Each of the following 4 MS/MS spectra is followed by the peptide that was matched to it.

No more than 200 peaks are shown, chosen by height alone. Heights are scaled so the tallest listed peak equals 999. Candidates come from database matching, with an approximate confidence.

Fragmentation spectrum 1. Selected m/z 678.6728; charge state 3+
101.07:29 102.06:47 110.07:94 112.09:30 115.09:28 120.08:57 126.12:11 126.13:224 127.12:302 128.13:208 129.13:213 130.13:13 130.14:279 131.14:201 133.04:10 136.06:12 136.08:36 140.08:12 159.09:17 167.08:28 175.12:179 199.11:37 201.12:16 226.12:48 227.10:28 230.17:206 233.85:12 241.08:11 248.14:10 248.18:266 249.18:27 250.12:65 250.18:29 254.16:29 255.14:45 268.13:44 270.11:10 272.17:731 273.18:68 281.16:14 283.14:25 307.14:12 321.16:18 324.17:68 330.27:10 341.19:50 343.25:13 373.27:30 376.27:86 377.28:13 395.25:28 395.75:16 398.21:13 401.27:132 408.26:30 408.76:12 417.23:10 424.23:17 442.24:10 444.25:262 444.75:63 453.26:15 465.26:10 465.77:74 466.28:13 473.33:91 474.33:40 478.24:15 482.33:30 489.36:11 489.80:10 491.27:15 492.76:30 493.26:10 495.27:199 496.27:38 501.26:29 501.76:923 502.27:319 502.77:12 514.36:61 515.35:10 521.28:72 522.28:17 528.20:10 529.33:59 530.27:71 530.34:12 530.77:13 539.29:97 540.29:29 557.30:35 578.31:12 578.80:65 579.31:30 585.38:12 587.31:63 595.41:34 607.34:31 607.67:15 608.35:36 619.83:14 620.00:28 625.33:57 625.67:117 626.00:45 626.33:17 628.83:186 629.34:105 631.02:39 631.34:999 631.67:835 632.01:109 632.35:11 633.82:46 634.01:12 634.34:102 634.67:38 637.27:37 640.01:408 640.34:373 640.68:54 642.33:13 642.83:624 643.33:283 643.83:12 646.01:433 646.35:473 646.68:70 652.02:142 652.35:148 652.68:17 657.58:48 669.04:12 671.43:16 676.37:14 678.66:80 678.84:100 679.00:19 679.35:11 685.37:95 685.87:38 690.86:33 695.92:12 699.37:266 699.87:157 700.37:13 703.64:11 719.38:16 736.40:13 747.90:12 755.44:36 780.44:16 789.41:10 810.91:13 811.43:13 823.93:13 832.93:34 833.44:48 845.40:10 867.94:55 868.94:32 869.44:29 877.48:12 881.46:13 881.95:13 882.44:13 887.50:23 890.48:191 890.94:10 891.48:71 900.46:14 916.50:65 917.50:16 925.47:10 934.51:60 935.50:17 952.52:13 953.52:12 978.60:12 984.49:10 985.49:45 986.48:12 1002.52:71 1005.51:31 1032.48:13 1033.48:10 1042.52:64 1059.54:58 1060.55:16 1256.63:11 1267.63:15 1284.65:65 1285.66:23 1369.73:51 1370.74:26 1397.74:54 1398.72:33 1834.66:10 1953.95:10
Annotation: b(6)++ (501.76) | y(2) (272.17) | b(9)++ (642.83) | parent-H3PO4+++ M+1 (646.35) | parent-H3PO4+++ (646.01) | b(6)++ M+1 (502.27) | reporter (127.12) | b(9)++ M+1 (643.33) | reporter (130.14) | b(10)++ (699.37) | b(5)++ (444.25) | reporter (126.13) | reporter (129.13) | reporter (128.13) | cleaved tag (230.17) | reporter (131.14) | y(1) (175.12) | b(10)++ M+1 (699.87) | y(5)-H3PO4 (539.29) | parent+++ (678.66) | b(6) (1002.52) | b(7)++ (530.27) | parent-H3PO4+++ M+2 (646.68) | y(2) M+1 (273.18) | b(9) (1284.65) | b(8)++ (578.80) | b(7)-NH3 (1042.52) | b(5)++ M+1 (444.75) | y(9)-H3PO4 (934.51) | b(7) (1059.54) | b(10) (1397.74) | a(10) (1369.73) | y(3)-H3PO4 (341.19) | int(PQ) (226.12) | b(13)-H3PO4++ M+1 (833.44) | b(9)-H2O++ (633.82) | b(6)-NH3 (985.49) | y(2)-NH3 (255.14) | int(PT) (199.11) | y(5) (637.27) | b(4)-NH3 (755.44) | b(13)-H3PO4++ (832.93) | b(3)-NH3 (595.41) | b(10) M+1 (1398.72) | b(10)-NH3++ (690.86) | Imm-R-NH3 (112.09) | b(6)-H2O++ (492.76) | b(8)++ M+1 (579.31) | b(2)-NH3 (482.33) | b(2)++ (250.18) | y(5)-H3PO4 M+1 (540.29) | y(2)-H2O (254.16) | Imm-Q (101.07) | a(10) M+1 (1370.74) | int(GPQ) (283.14) | b(5) (887.50) | b(9) M+1 (1285.66) | parent+++ M+1 (679.00) | b(7) M+1 (1060.55) | y(7)-H3PO4 (780.44) | b(9)-NH3 (1267.63) | b(14)-H3PO4++ M+1 (881.95) | b(10)++ M+2 (700.37) | b(14)-H3PO4++ (881.46) | y(9) (1032.48) | b(14)-H3PO4++ M+2 (882.44) | reporter (130.13) | b(1) (343.25) | b(7)++ M+1 (530.77) | b(9)++ M+2 (643.83) | b(11)++ (747.90) | y(8)-H3PO4 (877.48) | b(6)-NH3 M+1 (986.48) | b(6)++ M+2 (502.77) | reporter (126.12) | parent+++ M+2 (679.35) | y(4)-H3PO4 (442.24) | b(12)-H2O++ (789.41) | int(DGP) (270.11) | b(6)-H2O++ M+1 (493.26) | Imm-C(cam) (133.04) | y(9) M+1 (1033.48)
Sequences that fit:
#1 (+229.16)-LRLC(+57.02)DDGPQLPTS(+79.97)PR, probability 99%
Error: -0.1 ppm; Backbone bonds with an ion: 11 of 14; Residues whose order the peaks leave open: L3-D5, T12-S13

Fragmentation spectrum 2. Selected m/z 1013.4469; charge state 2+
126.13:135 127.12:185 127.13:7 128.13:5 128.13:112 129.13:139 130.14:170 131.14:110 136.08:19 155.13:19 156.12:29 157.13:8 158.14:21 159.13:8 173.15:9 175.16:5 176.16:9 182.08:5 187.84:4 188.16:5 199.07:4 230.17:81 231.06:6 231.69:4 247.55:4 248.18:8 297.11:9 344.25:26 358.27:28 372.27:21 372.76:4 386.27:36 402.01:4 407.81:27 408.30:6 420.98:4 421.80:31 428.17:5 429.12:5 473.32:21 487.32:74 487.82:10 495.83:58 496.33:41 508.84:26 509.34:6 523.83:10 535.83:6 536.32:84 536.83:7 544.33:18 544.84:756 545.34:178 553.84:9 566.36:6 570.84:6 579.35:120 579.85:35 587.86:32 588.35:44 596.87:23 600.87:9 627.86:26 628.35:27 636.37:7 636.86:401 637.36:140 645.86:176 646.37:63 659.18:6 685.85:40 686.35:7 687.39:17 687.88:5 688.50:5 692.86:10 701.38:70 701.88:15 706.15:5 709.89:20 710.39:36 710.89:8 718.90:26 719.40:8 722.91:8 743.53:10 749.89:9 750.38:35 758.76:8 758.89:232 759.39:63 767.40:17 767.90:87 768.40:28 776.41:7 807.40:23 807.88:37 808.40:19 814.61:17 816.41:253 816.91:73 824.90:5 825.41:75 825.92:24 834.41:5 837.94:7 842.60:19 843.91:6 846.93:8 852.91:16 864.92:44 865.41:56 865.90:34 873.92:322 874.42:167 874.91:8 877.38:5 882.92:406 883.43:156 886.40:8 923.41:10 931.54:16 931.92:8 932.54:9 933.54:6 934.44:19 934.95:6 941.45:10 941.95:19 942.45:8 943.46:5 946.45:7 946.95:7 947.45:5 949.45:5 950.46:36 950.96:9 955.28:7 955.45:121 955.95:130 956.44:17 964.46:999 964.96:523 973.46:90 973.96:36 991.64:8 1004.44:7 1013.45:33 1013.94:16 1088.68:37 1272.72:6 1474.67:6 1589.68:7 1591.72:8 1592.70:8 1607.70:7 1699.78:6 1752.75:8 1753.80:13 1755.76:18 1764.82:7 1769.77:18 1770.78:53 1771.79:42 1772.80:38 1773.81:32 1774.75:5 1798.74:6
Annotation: parent-H3PO4++ (964.46) | parent-H3PO4++ M+1 (964.96) | b(7)-H3PO4++ (636.86) | b(11)-H3PO4++ (873.92) | b(10)-H3PO4++ (816.41) | b(9)-H3PO4++ (758.89) | reporter (127.12) | reporter (130.14) | b(11)-H3PO4++ M+1 (874.42) | b(7)-H3PO4++ M+1 (637.36) | reporter (129.13) | reporter (126.13) | b(6)-H3PO4++ (579.35) | reporter (128.13) | reporter (131.14) | cleaved tag (230.17) | b(10)-H3PO4++ M+1 (816.91) | b(8)-H3PO4++ (701.38) | b(9)-H3PO4++ M+1 (759.39) | b(10)++ (865.41) | b(7)++ (685.85) | b(5) (1088.68) | b(9)++ (807.88) | b(1) (386.27) | b(6)-H3PO4++ M+1 (579.85) | b(8)++ (750.38) | b(10)++ M+1 (865.90) | parent++ (1013.45) | a(1) (358.27) | b(6)++ (628.35) | b(3) (842.60) | Imm-Y (136.08) | a(3) (814.61) | parent++ M+1 (1013.94) | b(8)-H3PO4++ M+1 (701.88) | b(2) (743.53) | y(2) (297.11) | b(11)-H3PO4++ M+2 (874.91) | reporter (127.13) | y(8)-H3PO4 (955.28) | parent-H2O++ (1004.44) | b(7)++ M+1 (686.35) | b(7)-H3PO4 (1272.72) | int(DD) (231.06) | y(1) (182.08) | reporter (128.13)
Sequences that fit:
#1 (+229.16)-RK(+229.16)VMDS(+79.97)DEDDDY, probability 99%
Error: -0.6 ppm; Backbone bonds with an ion: 10 of 11; Residues whose order the peaks leave open: M4-D5

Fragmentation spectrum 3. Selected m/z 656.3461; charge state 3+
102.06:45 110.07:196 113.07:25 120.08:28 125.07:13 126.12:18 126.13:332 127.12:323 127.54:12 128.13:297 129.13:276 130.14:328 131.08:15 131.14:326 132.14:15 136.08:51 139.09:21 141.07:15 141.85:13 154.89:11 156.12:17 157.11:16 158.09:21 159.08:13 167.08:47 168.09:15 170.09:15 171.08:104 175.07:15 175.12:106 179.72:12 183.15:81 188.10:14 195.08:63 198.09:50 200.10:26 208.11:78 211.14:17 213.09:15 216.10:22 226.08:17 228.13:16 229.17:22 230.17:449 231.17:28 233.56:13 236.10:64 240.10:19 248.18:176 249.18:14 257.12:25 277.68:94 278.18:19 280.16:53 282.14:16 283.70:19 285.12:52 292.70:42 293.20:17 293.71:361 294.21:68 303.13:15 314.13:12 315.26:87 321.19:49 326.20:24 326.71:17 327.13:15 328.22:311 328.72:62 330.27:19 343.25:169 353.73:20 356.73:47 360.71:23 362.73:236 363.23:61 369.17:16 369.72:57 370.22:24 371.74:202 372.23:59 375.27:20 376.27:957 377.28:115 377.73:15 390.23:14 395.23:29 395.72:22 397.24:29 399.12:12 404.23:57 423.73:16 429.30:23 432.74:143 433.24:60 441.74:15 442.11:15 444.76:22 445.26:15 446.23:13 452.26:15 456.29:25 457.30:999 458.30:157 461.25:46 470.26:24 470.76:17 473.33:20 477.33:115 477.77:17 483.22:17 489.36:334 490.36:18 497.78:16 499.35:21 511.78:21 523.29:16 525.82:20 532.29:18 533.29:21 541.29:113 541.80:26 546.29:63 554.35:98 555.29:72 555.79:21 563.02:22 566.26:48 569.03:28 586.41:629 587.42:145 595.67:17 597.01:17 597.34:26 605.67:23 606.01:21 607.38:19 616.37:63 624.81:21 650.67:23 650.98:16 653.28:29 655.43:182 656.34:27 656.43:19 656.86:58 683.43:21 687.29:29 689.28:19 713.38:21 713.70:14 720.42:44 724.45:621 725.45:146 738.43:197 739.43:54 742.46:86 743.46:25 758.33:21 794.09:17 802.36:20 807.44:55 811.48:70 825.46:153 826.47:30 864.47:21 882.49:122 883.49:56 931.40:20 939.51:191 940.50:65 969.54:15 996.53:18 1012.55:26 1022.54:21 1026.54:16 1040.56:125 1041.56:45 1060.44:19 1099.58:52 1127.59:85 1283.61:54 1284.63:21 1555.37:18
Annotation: b(2) (457.30) | y(1) (376.27) | y(3) (586.41) | cleaved tag (230.17) | y(3)++ (293.71) | y(2) (489.36) | reporter (126.13) | reporter (130.14) | reporter (131.14) | reporter (127.12) | y(4)-H3PO4++ (328.22) | reporter (128.13) | reporter (129.13) | y(5)-H3PO4++ (371.74) | b(5) (738.43) | b(8) (939.51) | b(1) (343.25) | b(2) M+1 (458.30) | b(6) (825.46) | y(3) M+1 (587.42) | b(9) (1040.56) | b(7) (882.49) | y(1) M+1 (377.28) | b(3) (554.35) | a(1) (315.26) | y(5)-H3PO4 (742.46) | b(10) (1127.59) | int(PI-CO) (183.15) | y(3)++ M+1 (294.21) | b(8) M+1 (940.50) | y(4)-H3PO4++ M+1 (328.72) | y(5)-H3PO4++ M+1 (372.23) | b(7) M+1 (883.49) | b(5) M+1 (739.43) | a(10) (1099.58) | int(GGT-H2O) (198.09) | b(9) M+1 (1041.56) | b(5)-H2O (720.42) | b(6) M+1 (826.47) | cleaved tag M+1 (231.17) | parent+++ (656.34) | a(9) (1012.55) | y(5)-H3PO4 M+1 (743.46) | parent-NH3+++ (650.67) | a(2) (429.30) | int(GGT) (216.10) | b(9)-H2O (1022.54) | reporter (126.12) | y(2) M+1 (490.36) | int(PPSSGG) (483.22) | int(PI) (211.14) | int(PPSS) (369.17) | int(PPS) (282.14) | int(SS) (175.07) | int(SGGT) (303.13) | reporter M+1 (132.14) | int(GT-CO) (131.08) | int(GT-H2O) (141.07) | int(GT) (159.08)
Sequences that fit:
#1 (+229.16)-INPPSSGGTSSS(+79.97)PIK(+229.16), probability 95%
Error: -0.7 ppm; Backbone bonds with an ion: 12 of 14; Residues whose order the peaks leave open: P4-S5, S11-S12

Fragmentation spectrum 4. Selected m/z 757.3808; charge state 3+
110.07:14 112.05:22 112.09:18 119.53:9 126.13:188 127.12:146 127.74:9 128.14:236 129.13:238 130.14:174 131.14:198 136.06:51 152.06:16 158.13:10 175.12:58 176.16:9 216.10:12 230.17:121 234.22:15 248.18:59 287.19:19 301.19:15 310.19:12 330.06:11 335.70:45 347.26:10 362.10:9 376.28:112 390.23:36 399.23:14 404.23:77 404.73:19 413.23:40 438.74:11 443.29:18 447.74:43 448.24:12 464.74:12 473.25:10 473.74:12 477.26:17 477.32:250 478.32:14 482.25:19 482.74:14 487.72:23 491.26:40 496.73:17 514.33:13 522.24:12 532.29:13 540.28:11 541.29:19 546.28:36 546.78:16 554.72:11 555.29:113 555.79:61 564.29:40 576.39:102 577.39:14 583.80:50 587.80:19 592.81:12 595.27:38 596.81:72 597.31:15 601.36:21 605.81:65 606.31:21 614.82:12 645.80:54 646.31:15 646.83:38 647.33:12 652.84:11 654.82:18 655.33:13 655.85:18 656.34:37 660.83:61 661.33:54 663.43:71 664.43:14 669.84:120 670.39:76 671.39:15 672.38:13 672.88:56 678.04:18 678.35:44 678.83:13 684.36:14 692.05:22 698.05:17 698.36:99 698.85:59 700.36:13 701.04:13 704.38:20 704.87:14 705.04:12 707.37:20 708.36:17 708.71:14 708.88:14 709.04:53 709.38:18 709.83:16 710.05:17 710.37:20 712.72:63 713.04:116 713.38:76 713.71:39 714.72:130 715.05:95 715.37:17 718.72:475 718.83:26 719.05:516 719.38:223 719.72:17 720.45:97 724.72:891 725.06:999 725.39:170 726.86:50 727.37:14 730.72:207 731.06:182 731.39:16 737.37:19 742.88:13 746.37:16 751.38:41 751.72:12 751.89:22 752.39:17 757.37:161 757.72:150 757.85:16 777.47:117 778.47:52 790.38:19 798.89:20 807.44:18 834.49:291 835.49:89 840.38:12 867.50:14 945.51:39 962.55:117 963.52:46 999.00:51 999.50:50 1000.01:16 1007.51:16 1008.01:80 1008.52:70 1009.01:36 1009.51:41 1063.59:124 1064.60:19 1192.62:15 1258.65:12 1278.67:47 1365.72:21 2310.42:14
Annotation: parent-H3PO4+++ M+1 (725.06) | parent-H3PO4+++ (724.72) | y(7) (834.49) | y(2) (477.32) | reporter (129.13) | reporter (128.14) | reporter (131.14) | reporter (126.13) | reporter (130.14) | parent-H3PO4+++ M+2 (725.39) | parent+++ (757.37) | parent+++ M+1 (757.72) | reporter (127.12) | y(9) (1063.59) | cleaved tag (230.17) | b(11)-H3PO4++ (669.84) | y(8) (962.55) | y(6) (777.47) | b(9)-H3PO4++ (555.29) | y(1) (376.28) | y(3) (576.39) | b(12)-H3PO4++ (698.36) | y(5) (720.45) | y(7) M+1 (835.49) | b(6)-H3PO4++ (404.23) | b(5)-H3PO4 (670.39) | y(4) (663.43) | b(10)-H3PO4++ (605.81) | b(9)-H3PO4++ M+1 (555.79) | b(12)-H3PO4++ M+1 (698.85) | b(10)-H2O++ (645.80) | y(6) M+1 (778.47) | b(13)-H3PO4++ (726.86) | y(11) (1278.67) | b(5)-H3PO4++ (335.70) | b(7)-H3PO4++ (447.74) | parent-H2O+++ (751.38) | b(8)-H3PO4++ (491.26) | y(8)-NH3 (945.51) | b(9)-H2O++ (595.27) | b(11)++ (718.83) | b(7)-H2O++ (487.72) | b(10)-H3PO4++ M+1 (606.31) | y(12) (1365.72) | b(4) (601.36) | b(15)-H3PO4++ (798.89) | b(1) (287.19) | y(9) M+1 (1064.60) | b(6)-H3PO4++ M+1 (404.73) | b(2) (443.29) | b(6)-H3PO4 (807.44) | Imm-R-NH3 (112.09) | b(7)++ (496.73) | b(11)-H2O++ (709.83) | b(5)-H3PO4 M+1 (671.39) | b(4)++ (301.19) | y(3) M+1 (577.39) | Imm-H (110.07) | y(2) M+1 (478.32) | b(13)-H3PO4++ M+1 (727.37) | y(4) M+1 (664.43) | b(5)-H3PO4 M+2 (672.38) | y(13)-H2O++ (742.88) | b(3) (514.33) | b(7)-H3PO4++ M+1 (448.24) | parent-H2O+++ M+1 (751.72) | int(SQ) (216.10)
Sequences that fit:
#1 (+229.16)-GRASS(+79.97)HSSQTQGGGSVTK(+229.16), probability 95%
Error: -0.5 ppm; Backbone bonds with an ion: 15 of 17; Residues whose order the peaks leave open: S5-H6, S8-Q9

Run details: The sample derives from Homo sapiens. Source instrument: Q Exactive.